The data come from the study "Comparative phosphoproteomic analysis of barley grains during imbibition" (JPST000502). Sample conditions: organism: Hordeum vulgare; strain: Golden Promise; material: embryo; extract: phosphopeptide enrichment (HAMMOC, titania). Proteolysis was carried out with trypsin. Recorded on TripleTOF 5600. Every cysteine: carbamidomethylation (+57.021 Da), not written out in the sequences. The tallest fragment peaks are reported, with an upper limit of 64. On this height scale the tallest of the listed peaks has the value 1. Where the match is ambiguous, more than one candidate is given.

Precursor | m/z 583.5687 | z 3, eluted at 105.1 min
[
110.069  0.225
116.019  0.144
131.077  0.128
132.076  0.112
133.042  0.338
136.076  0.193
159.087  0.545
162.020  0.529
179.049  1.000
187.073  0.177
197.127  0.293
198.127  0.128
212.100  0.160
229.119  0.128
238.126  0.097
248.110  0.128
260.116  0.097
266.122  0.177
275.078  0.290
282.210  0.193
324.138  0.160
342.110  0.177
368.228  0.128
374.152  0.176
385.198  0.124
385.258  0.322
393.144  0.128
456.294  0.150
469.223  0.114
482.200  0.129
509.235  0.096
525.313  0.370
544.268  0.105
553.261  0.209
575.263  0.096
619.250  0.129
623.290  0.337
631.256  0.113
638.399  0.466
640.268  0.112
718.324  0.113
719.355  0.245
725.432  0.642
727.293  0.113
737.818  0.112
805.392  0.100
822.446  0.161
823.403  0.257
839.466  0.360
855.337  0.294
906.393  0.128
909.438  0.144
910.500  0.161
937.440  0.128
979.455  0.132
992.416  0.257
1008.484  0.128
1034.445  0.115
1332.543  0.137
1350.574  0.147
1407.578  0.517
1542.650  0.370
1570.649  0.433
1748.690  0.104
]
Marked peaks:
y1 179.049
b13 1407.578
b14 1570.649
a14 1542.650
imm. C(cam) 133.042
b8 855.337
b2 275.078
b9 992.416
imm. H 110.069
imm. Y 136.076
y2 342.110
b3 374.152
b12 1350.574
b12-H2O 1332.543
b11-H2O^2 631.256
b6 727.293
b11^2 640.268
y13^2 737.818
p 1748.690
Top hit: NCVSEHGAHWTAGYC (99%)
PTMs: only the fixed ones | Calculated monoisotopic mass: 1747.6831 Da | Precursor mass error: +0.7 ppm | Share of listed intensity explained: 36% | Neutral mass: 1747.684 Da | Order taken from the database: N1-C2, S4-H6, G7-A8, W10-T11